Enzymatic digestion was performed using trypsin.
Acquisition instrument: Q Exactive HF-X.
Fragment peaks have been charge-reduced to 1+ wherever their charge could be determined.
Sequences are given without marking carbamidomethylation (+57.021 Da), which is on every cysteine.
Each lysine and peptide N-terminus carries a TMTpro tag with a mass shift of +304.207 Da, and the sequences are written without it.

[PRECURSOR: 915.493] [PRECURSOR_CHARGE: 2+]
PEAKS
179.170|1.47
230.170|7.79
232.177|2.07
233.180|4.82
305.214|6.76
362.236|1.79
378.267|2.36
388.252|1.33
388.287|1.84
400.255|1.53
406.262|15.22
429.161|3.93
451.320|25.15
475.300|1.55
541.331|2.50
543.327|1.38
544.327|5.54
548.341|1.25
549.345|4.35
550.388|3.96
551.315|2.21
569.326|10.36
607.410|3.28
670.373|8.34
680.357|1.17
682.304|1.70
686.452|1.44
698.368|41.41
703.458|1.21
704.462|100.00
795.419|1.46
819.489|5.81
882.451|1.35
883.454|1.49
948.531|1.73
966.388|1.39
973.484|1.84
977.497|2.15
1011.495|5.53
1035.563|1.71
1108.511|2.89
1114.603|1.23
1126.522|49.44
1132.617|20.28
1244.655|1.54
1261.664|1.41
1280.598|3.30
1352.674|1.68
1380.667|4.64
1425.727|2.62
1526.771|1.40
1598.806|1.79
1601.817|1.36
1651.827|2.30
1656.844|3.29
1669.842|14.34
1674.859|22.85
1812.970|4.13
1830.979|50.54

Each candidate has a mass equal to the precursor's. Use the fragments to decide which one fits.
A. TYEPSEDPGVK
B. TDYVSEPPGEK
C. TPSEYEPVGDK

TYEPSEDPGVK, choice A. A count of matched b and y ions gives 17 for A, 2 for B and 6 for C.

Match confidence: 99%
What each peak is: 451.32: y1 | 550.39: y2 | 607.41: y3 | 704.46: y4 | 819.49: y5 | 948.53: y6 | 1035.56: y7 | 1132.62: y8 | 1261.66: y9 | 406.26: b1 | 569.33: b2 | 698.37: b3 | 795.42: b4 | 882.45: b5 | 1011.50: b6 | 1126.52: b7 | 1280.60: b9 | 686.45: y4-H2O | 1114.60: y8-H2O | 551.32: b2-H2O | 680.36: b3-H2O | 1108.51: b7-H2O | 378.27: a1 | 541.33: a2 | 670.37: a3 | 429.16: int PSED | 305.21: cleaved tag | 883.45: b5 M+1